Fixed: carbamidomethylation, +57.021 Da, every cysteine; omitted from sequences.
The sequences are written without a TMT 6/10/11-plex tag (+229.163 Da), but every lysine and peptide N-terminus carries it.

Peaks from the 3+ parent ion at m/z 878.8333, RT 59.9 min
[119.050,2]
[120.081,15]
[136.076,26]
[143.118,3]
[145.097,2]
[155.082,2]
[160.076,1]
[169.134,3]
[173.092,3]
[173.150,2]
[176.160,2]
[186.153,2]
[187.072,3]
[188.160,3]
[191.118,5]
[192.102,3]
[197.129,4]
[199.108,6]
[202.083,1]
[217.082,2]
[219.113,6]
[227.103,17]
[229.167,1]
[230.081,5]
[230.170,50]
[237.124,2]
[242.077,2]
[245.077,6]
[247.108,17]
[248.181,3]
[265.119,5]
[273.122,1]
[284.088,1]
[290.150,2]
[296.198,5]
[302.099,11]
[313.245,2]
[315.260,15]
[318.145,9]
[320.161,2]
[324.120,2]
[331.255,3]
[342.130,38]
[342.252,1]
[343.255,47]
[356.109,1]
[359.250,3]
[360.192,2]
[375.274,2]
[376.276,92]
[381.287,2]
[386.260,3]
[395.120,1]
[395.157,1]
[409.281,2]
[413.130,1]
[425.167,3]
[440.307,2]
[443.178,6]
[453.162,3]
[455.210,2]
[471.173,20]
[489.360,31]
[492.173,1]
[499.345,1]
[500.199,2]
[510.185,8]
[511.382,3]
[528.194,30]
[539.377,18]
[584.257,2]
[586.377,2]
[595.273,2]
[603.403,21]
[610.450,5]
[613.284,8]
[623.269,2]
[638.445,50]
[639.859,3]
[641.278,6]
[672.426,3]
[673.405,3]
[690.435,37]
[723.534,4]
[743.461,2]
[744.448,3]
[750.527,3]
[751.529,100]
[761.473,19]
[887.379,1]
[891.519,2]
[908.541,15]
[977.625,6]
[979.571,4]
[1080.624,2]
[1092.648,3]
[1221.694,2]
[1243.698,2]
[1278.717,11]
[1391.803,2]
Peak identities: 376.276 [y1], 489.360 [y2], 603.403 [y3], 690.435 [y4], 761.473 [y5], 908.541 [y6], 979.571 [y7], 1080.624 [y8], 1243.698 [y9], 343.255 [b1], 440.307 [b2], 539.377 [b3], 638.445 [b4], 751.529 [b5], 977.625 [b7], 1092.648 [b8], 1221.694 [b9], 1278.717 [b10], 1391.803 [b11], 359.250 [y1-NH3], 586.377 [y3-NH3], 672.426 [y4-H2O], 673.405 [y4-NH3], 743.461 [y5-H2O], 744.448 [y5-NH3], 891.519 [y6-NH3], 315.260 [a1], 511.382 [a3], 610.450 [a4], 723.534 [a5], 145.097 [internal TA-CO], 155.082 [internal TA-H2O], 169.134 [internal PV-CO], 173.092 [internal TA], 187.072 [internal EG], 191.118 [internal AF-CO], 197.129 [internal PV], 199.108 [internal PE-CO], 202.083 [internal SN], 217.082 [internal ED-CO], 219.113 [internal AF], 227.103 [internal PE], 237.124 [internal YT-CO], 245.077 [internal ED], 247.108 [internal YT-H2O], 265.119 [internal YT], 273.122 [internal ASN], 284.088 [internal DEG-H2O], 290.150 [internal AFA], 296.198 [internal PVV], 302.099 [internal DEG], 320.161 [internal TAF], 324.120 [internal PED-H2O], 342.130 [internal PED], 409.281 [internal PVVL], 471.173 [internal PEDE], 528.194 [internal PEDEG], 641.278 [internal PEDEGI], 120.081 [Imm-F], 136.076 [Imm-Y], 230.170 [cleaved tag]
Best hit: IPVVLPEDEGIYTAFASNIK (prob. 0.99)
Modified residues: only the fixed ones
Elemental formula: C117[13C]8H198N24[15N]2O35
Error: +2.2 ppm
Intensity explained: 89%
Bonds covered: 18 of 19
Precursor neutral mass: 2633.478 Da

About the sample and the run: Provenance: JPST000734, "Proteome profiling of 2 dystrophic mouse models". Organism of origin: Mus musculus. Sample details: strain: C57BL/6 background; material: tibialis anterior muscle; health: mixed: healthy and Duchenne muscular dystrophy models; multiplexed genotypes: wild type, mdx, mdx52 (3 mice each); fraction: IEF fraction 29. Protein cleavage by trypsin. Instrument = Q Exactive; fragmentation = HCD.